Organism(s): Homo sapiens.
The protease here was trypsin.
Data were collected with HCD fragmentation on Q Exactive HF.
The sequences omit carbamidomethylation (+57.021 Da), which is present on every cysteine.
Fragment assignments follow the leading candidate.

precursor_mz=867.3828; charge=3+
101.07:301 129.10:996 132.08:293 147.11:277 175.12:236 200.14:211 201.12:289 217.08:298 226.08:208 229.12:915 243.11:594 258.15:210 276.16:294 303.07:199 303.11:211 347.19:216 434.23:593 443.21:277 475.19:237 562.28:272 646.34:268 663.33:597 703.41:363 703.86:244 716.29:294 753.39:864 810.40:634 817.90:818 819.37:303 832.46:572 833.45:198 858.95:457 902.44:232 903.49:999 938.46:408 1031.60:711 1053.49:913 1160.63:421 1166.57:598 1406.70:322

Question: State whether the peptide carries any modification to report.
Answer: None to report.

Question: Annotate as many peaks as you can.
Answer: 147.11 is y1, 347.19 is y3, 434.23 is y4, 562.28 is y5, 663.33 is y6, 810.40 is y7, 938.46 is y8, 1053.49 is y9, 1166.57 is y10, 243.11 is b2, 716.29 is b6, 129.10 is y1-H2O, 258.15 is y2-H2O, 226.08 is b2-NH3, 101.07 is Q immonium

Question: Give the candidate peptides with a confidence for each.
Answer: NQSEEQSEASSEQLDQFTQSAEK, near certain, 99%

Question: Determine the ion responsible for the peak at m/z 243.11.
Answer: The ion observed at m/z 243.11 is b2. It represents the first 2 residues (NQ), charge 1+.

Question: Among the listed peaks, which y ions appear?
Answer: y1, y3, y4, y5, y6, y7, y8, y9 and y10.